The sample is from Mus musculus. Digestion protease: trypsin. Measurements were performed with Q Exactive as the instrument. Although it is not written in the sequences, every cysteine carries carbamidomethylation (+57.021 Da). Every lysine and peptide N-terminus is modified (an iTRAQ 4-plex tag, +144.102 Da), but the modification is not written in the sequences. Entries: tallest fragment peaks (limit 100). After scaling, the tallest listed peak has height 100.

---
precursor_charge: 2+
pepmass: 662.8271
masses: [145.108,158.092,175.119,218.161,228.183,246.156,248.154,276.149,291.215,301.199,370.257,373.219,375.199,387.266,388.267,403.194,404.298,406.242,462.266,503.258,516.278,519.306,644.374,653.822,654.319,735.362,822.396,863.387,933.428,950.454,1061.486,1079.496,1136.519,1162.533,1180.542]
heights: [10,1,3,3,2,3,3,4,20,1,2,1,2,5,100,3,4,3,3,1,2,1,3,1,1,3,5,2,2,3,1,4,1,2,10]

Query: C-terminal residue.
R, arginine.

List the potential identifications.
#1 TEQSGSELSSR	very strong

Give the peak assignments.
145.11 = whole tag | 158.09 = y1-NH3 | 175.12 = y1 | 218.16 = a1 | 246.16 = b1 | 375.20 = b2 | 462.27 = y4 | 503.26 = b3 | 653.82 = precursor-H2O++ | 654.32 = precursor-NH3++ | 735.36 = y7 | 822.40 = y8 | 863.39 = b7 | 933.43 = y9-NH3 | 950.45 = y9 | 1061.49 = y10-H2O | 1079.50 = y10

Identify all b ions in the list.
b1, b2, b3 and b7.